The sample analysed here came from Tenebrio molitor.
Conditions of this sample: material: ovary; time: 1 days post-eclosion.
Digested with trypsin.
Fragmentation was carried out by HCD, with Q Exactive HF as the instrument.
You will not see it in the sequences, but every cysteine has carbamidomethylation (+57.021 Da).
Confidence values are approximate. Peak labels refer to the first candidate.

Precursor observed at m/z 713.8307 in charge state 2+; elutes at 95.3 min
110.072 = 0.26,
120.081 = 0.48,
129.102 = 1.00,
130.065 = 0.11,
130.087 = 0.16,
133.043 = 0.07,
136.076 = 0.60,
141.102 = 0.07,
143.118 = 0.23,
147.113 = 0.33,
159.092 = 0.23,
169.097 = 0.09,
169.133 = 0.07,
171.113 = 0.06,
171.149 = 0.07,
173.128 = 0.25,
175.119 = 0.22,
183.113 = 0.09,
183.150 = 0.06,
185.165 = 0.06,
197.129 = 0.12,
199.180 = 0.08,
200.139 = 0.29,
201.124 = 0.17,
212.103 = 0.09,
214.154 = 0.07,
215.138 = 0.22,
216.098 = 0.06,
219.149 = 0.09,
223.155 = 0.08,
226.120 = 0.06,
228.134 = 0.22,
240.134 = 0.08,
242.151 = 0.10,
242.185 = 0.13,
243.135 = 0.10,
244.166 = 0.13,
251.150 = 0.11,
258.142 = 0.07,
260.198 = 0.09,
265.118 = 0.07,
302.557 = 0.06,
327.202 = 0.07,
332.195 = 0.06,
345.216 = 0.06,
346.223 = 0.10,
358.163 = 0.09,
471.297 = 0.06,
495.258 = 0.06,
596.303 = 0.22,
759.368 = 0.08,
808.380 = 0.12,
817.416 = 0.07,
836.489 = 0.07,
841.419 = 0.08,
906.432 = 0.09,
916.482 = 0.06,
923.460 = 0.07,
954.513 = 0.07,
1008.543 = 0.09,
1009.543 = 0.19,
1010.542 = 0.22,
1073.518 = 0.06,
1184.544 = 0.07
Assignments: 147.113: y1 | 332.195: y3 | 495.258: y4 | 596.303: y5 | 759.368: y6 | 906.432: y7 | 1184.544: y9 | 243.135: b2 | 358.163: b3 | 129.102: y1-H2O | 130.087: y1-NH3 | 258.142: y2-NH3 | 215.138: a2 | 120.081: Imm-F | 136.076: Imm-Y
Hits: {"LEDYFYTYGQK": 0.99}
Formula: C68H91N13O21
Error: +1.1 ppm
Measured neutral mass: 1425.647 Da